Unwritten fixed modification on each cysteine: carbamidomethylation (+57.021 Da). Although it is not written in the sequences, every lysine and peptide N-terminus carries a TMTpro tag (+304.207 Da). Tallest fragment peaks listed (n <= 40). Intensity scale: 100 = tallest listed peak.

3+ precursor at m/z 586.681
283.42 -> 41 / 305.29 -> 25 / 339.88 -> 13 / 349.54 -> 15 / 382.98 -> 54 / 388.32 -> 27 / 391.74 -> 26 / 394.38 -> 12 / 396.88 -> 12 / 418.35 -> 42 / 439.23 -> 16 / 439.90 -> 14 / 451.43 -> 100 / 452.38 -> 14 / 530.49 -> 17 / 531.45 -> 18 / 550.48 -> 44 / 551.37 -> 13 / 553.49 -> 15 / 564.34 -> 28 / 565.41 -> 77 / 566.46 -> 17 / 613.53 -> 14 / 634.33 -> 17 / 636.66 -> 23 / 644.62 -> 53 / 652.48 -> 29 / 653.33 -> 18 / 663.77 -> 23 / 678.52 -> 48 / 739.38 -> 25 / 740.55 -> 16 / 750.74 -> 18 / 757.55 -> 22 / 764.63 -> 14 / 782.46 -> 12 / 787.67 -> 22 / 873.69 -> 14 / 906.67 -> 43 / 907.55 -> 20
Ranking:
- LM[+15.9949]LLDLSSNK 0.99
Modifications: oxidation on M2; Chemical formula: C65[13C]14H138N14[15N]4O23S; Monoisotopic mass: 1757.0254 Da; Matched intensity: 41%; Protein's organism: Mus musculus; Order taken from the database: M2-L3, L4-D5, S8-N9
Interpreted peaks:
283.42 -> 41 <y2++ or b2++> / 305.29 -> 25 <?> / 339.88 -> 13 <?> / 349.54 -> 15 <?> / 382.98 -> 54 <?> / 388.32 -> 27 <?> / 391.74 -> 26 <?> / 394.38 -> 12 <?> / 396.88 -> 12 <?> / 418.35 -> 42 <b1> / 439.23 -> 16 <?> / 439.90 -> 14 <?> / 451.43 -> 100 <y1> / 452.38 -> 14 <y1 isotope> / 530.49 -> 17 <?> / 531.45 -> 18 <?> / 550.48 -> 44 <?> / 551.37 -> 13 <?> / 553.49 -> 15 <?> / 564.34 -> 28 <?> / 565.41 -> 77 <y2 or b2> / 566.46 -> 17 <?> / 613.53 -> 14 <?> / 634.33 -> 17 <?> / 636.66 -> 23 <?> / 644.62 -> 53 <?> / 652.48 -> 29 <y3> / 653.33 -> 18 <?> / 663.77 -> 23 <?> / 678.52 -> 48 <b3> / 739.38 -> 25 <y4> / 740.55 -> 16 <?> / 750.74 -> 18 <?> / 757.55 -> 22 <?> / 764.63 -> 14 <?> / 782.46 -> 12 <?> / 787.67 -> 22 <?> / 873.69 -> 14 <?> / 906.67 -> 43 <b5> / 907.55 -> 20 <b5 isotope>

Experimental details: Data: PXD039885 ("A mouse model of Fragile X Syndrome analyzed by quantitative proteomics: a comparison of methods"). This sample is of Mus musculus origin. Sample details: material: cerebellum; tmt mix: wild type and Fmr1 knockout. Protease: trypsin. Note that the data were acquired on Orbitrap Eclipse with HCD fragmentation. Fragment masses are of low resolution, good to about 0.5 m/z.